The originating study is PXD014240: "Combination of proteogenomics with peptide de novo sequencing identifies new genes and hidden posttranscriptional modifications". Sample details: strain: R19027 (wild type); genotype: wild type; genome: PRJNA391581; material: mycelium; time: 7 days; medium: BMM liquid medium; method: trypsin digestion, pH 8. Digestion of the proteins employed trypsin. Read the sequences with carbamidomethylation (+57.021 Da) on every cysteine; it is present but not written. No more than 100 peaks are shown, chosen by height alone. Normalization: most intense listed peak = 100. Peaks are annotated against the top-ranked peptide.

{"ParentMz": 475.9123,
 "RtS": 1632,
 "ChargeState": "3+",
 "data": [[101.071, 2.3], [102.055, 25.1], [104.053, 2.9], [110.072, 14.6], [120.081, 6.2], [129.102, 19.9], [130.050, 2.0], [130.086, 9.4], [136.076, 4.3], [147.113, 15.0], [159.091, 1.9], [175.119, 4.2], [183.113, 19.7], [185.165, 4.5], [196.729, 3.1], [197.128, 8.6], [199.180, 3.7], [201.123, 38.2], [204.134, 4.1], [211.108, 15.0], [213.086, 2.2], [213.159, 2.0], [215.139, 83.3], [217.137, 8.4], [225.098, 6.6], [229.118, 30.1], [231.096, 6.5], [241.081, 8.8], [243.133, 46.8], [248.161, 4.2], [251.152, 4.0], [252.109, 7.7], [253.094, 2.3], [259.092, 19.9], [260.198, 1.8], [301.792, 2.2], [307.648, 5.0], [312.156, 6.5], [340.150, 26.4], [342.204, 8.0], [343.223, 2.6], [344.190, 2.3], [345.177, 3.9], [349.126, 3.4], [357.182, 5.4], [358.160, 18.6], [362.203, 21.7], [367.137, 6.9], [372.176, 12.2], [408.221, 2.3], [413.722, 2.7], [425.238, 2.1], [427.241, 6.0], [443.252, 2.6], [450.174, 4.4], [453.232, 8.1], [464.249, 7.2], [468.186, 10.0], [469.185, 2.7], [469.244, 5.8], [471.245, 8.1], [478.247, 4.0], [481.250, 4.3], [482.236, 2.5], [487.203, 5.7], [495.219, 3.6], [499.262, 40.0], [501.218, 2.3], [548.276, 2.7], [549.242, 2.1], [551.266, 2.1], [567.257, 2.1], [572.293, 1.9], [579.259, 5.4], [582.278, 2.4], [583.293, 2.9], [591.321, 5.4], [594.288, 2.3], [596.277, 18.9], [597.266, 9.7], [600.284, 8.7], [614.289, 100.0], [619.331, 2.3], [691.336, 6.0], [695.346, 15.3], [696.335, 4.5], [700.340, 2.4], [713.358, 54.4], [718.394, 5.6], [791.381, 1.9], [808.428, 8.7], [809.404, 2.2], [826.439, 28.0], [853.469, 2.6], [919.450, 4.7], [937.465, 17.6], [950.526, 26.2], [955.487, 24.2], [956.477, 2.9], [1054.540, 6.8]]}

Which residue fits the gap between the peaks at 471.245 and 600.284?
Subtraction gives 129.039, which matches the residue mass of glutamate (E) (129.043).

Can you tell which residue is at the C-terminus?
Lysine, written K.

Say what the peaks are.
147.113 y1 +K; 248.161 y2 +T; 362.203 y3 +N; 499.262 y4 +H; 614.289 y5 +N(+0.98); 307.648 y5^2; 357.182 y6^2 +V; 826.439 y7 +L; 413.722 y7^2; 955.487 y8 +E; 478.247 y8^2; 1054.540 y9 +V; 243.133 b2 +LE; 372.176 b3 +E; 471.245 b4 +V; 600.284 b5 +E; 129.102 y1-H2O; 130.086 y1-NH3; 344.190 y3-H2O; 345.177 y3-NH3; 481.250 y4-H2O; 482.236 y4-NH3; 596.277 y5-H2O; 597.266 y5-NH3; 695.346 y6-H2O; 696.335 y6-NH3; 808.428 y7-H2O; 809.404 y7-NH3; 937.465 y8-H2O; 469.244 y8-H2O^2; 583.293 y10-H2O^2; 453.232 b4-H2O; 582.278 b5-H2O; 215.139 a2; 443.252 a4; 572.293 a5; 185.165 internal-LV-CO; 201.123 internal-EV-CO; 211.108 internal-EV-H2O; 213.159 internal-LV; 225.098 internal-N(+0.98)H-CO; 229.118 internal-EV; 231.096 internal-EE-CO; 241.081 internal-EE-H2O; 252.109 internal-HN; 253.094 internal-N(+0.98)H; 259.092 internal-EE; 340.150 internal-EEV-H2O; 342.204 internal-VEL; 358.160 internal-EEV; 367.137 internal-N(+0.98)HN; 468.186 internal-N(+0.98)HNT; 487.203 internal-EEVE; 102.055 Imm-E; 110.072 Imm-H; 469.185 internal-N(+0.98)HNT isotope

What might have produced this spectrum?
LEEVELVN(+0.98)HNTK [0.99]

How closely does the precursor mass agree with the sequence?
Expected m/z 475.9122; deviation +0.2 ppm.